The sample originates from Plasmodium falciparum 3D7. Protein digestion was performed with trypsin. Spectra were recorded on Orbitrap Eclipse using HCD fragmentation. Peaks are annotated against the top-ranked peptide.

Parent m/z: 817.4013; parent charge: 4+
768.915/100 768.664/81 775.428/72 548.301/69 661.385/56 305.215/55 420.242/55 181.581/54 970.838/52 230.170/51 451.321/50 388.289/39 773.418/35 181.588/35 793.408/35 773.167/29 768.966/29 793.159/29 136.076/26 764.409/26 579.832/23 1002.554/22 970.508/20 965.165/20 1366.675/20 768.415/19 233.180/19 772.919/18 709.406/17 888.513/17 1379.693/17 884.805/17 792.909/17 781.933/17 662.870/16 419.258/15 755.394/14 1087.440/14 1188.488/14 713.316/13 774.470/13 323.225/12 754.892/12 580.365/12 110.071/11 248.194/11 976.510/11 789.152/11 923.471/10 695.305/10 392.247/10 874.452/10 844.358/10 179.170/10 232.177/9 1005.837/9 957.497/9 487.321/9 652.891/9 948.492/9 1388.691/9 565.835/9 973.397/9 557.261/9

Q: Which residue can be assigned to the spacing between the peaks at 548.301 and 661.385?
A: Gap of 113.084 observed, consistent with residue mass 113.084 for leucine or isoleucine (L/I).

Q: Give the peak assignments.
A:
- 451.321: y1 +K(tmtpro)
- 580.365: y2 +E
- 709.406: y3 +E
- 652.891: y5^2+ +YK(tmtpro)
- 781.933: y7^2+ +EE
- 420.242: b1 +(tmtpro)-D
- 548.301: b3 +GA
- 661.385: b4 +I
- 774.470: b5 +I
- 888.513: b6 +N
- 1002.554: b7 +N
- 579.832: b8^2+ +R
- 773.418: y7-NH3^2+
- 662.870: b10-H3PO4^2+
- 844.358: b12-NH3^2+
- 973.397: b14-NH3^2+
- 392.247: a1
- 792.909: precursor-H3PO4^4+
- 136.076: imm. Y
- 305.215: intact tag
- 793.159: precursor-H3PO4^4+ M+1
- 793.408: precursor-H3PO4^4+ M+2

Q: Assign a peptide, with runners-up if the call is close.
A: (tmtpro)-DGAIINNRPS(ph)S(ph)DEEYK(tmtpro)EEK(tmtpro)
Match probability: 98%

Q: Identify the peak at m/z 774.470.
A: At m/z 774.470 the ion is b5, which denotes the first 5 residues (DGAII), charge 1+.

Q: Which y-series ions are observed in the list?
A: y1, y2, y3, y5 and y7.

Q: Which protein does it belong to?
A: Niemann-Pick type C1-related protein (NCR1, Q8I266), residues 868 to 886.